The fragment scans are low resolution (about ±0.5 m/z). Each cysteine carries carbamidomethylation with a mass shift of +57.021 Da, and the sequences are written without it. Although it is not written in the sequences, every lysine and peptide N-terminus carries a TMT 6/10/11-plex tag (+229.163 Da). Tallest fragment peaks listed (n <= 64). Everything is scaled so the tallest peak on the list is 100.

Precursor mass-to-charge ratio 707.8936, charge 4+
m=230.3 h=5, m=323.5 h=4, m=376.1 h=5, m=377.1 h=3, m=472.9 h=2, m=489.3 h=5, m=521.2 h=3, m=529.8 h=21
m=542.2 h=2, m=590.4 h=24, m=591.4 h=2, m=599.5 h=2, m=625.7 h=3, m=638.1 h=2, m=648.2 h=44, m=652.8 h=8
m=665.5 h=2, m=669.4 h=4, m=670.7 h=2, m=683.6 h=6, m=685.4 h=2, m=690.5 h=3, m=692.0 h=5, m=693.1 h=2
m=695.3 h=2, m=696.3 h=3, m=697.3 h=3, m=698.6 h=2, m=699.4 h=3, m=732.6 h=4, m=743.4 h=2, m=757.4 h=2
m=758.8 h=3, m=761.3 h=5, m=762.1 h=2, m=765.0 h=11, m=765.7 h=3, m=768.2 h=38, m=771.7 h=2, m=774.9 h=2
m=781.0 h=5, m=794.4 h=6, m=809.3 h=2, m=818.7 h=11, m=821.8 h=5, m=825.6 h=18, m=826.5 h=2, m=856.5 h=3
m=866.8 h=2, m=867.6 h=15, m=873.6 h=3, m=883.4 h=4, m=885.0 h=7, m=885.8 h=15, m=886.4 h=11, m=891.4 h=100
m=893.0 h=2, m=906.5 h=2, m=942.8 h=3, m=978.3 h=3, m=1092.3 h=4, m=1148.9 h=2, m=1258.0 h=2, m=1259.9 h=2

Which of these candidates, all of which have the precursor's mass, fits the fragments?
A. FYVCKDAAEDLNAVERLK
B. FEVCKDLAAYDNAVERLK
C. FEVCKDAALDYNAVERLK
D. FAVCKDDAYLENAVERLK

Choice D, FAVCKDDAYLENAVERLK. Ion matches (b and y): 15 for A, 15 for B, 17 for C and 25 for D.

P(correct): 99%
Peak identities: y1 376.1 | y2 489.3 | y7 2+ 529.8 | b6 2+ 590.4 | b7 2+ 648.2 | y10 2+ 732.6 | b9 2+ 765.0 | y11 2+ 768.2 | b17 3+ 818.7 | y12 2+ 825.6 | y5-NH3 856.5 | y5 873.6 | b11 2+ 885.8